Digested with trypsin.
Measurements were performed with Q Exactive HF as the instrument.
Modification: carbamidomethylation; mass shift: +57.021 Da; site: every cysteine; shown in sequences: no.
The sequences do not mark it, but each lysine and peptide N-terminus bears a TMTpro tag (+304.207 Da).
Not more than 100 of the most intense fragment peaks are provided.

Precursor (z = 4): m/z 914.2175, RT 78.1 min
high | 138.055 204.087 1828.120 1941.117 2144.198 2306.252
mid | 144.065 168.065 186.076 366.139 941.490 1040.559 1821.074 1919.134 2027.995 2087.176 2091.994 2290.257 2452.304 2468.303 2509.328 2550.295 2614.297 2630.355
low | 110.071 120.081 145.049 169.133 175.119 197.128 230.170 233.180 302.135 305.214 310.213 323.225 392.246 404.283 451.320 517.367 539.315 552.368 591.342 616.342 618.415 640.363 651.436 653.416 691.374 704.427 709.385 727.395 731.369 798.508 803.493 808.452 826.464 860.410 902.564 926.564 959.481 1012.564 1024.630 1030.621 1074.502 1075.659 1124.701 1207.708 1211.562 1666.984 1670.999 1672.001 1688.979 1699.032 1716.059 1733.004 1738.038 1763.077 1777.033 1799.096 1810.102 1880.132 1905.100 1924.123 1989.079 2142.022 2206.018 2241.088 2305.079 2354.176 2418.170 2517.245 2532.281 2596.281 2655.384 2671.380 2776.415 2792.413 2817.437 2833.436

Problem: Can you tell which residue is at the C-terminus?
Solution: Arginine, R.

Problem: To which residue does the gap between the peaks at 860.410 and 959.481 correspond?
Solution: The spacing comes out at 99.071. That corresponds to valine (V), residue mass 99.068.

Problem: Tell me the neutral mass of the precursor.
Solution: The expression (m/z − 1.00728) × 4 evaluates to 3652.841 Da.

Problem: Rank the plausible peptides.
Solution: SFTSVDVPVIVNGKDEM(ox)HDVEDELAQR
Conf.: almost certain
Other candidates: none

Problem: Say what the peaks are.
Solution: 175.119 = y1; 616.342 = y5; 731.369 = y6; 860.410 = y7; 959.481 = y8; 1074.502 = y9; 1211.562 = y10; 2091.994 = y15; 2206.018 = y16; 2418.170 = y18; 2517.245 = y19; 2614.297 = y20; 392.246 = b1; 539.315 = b2; 640.363 = b3; 727.395 = b4; 826.464 = b5; 941.490 = b6; 1040.559 = b7; 2027.995 = y15-CH4SO; 2354.176 = y18-CH4SO; 2596.281 = y20-H2O; 709.385 = b4-H2O; 808.452 = b5-H2O; 1012.564 = a7; 110.071 = Imm-H; 120.081 = Imm-F; 305.214 = tag ion

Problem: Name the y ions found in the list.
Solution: y1, y5, y6, y7, y8, y9, y10, y15, y16, y18, y19 and y20.